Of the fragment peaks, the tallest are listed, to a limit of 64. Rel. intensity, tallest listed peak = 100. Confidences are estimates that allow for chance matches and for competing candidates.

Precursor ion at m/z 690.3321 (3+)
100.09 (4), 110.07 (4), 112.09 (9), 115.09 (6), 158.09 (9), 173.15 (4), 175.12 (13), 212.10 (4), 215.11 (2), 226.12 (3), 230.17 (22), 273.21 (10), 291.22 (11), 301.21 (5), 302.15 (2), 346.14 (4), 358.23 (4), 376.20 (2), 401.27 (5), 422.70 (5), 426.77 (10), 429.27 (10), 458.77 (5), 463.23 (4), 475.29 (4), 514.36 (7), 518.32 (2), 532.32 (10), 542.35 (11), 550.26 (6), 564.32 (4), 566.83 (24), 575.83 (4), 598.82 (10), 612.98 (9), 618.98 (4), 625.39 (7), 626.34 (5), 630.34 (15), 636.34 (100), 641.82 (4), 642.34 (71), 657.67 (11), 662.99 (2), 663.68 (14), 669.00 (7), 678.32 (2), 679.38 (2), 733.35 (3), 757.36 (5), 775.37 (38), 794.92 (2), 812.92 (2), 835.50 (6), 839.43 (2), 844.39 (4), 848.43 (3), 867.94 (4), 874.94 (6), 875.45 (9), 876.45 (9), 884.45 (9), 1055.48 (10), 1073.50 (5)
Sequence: [TMT6plex]-AGALM[Oxidation]ARPNS[Phospho]PQSSGSGR (confident, 99%)
Calculated monoisotopic mass: 2067.9724 Da
Mass error: +1.0 ppm
Bonds covered: 12 of 17
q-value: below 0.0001
Protein: Ankyrin repeat domain-containing protein 63 (Ankrd63, A2ARS0)
Location: 284-301
Species: Mus musculus
Stretches of unproven order: M5-R7, P8-N9, G15-G17
What each peak is: 112.09 -> immonium R-NH3, 158.09 -> y1-NH3, 175.12 -> y1, 215.11 -> y2-NH3, 230.17 -> tag ion, 273.21 -> a1, 301.21 -> b1, 302.15 -> y3-NH3, 358.23 -> b2, 376.20 -> y4, 401.27 -> a3, 422.70 -> y9-H3PO4++, 429.27 -> b3, 458.77 -> b7++, 463.23 -> y5, 514.36 -> a4, 542.35 -> b4, 550.26 -> y6, 564.32 -> b9++, 598.82 -> b10-H3PO4++, 625.39 -> b5-CH4SO, 641.82 -> y13-H3PO4++, 657.67 -> p-H3PO4+++, 669.00 -> p-CH4SO+++, 678.32 -> y7, 757.36 -> y8-H2O, 775.37 -> y8, 844.39 -> y9-H3PO4, 1055.48 -> y11-H3PO4

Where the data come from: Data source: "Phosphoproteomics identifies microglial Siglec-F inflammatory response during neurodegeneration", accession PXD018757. Species: Mus musculus. Phosphoproteomics of mouse models of neurodegeneration (CK-p25, 5XFAD, Tau P301S) in hippocampus and cortex, compared with wild-type or control mice. TMT-multiplexed peptides were enriched for phosphotyrosine, MAPK/CDK substrate motifs or global phosphopeptides. Experimental condition: method: TMT labelled, phosphopeptide enrichment, LC-MS/MS. Protein digestion was performed with trypsin. Fragmentation by HCD.